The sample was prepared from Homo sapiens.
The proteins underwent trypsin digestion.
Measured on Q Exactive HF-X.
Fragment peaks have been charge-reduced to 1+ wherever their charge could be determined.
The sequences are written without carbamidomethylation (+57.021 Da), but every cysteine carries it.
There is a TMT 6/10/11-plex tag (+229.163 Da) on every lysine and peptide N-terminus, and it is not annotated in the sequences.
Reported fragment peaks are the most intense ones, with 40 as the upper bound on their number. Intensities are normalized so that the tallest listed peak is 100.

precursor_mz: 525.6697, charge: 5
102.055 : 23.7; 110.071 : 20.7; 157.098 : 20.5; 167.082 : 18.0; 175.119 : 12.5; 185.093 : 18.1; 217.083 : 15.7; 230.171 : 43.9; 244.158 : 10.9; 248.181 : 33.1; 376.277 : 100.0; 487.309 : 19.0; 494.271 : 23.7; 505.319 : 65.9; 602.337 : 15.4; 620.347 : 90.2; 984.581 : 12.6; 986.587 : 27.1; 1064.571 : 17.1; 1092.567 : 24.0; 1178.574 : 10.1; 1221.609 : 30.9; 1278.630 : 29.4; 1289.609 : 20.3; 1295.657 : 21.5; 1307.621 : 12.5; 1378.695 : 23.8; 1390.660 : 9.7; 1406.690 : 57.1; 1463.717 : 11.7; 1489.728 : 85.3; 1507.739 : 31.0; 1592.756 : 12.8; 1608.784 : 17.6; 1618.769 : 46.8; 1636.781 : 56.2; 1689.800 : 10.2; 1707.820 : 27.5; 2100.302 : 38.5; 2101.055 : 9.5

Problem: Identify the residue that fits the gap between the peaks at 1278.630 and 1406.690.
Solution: They sit 128.060 apart, and that matches glutamine (Q) (residue mass 128.059).

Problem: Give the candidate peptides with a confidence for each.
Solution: VTHETSAHEGQTEAPSIDEK
Conf.: 0.99

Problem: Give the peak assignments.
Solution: 102.055 = E immonium, 110.071 = H immonium, 157.098 = internal PS-CO, 167.082 = internal PS-H2O, 185.093 = internal PS, 230.171 = intact tag, 244.158 = y2-H2O++, 376.277 = y1, 487.309 = y2-H2O, 505.319 = y2, 602.337 = y3-H2O, 620.347 = y3, 1064.571 = a8, 1092.567 = b8, 1221.609 = b9, 1278.630 = b10, 1378.695 = a11, 1406.690 = b11, 1489.728 = b12-H2O, 1507.739 = b12, 1608.784 = a13, 1618.769 = b13-H2O, 1636.781 = b13, 1689.800 = b14-H2O, 1707.820 = b14

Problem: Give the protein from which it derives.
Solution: Ubiquitin carboxyl-terminal hydrolase isozyme L3 (UCHL3, P15374), residues 146 to 165.

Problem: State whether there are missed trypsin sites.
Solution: None.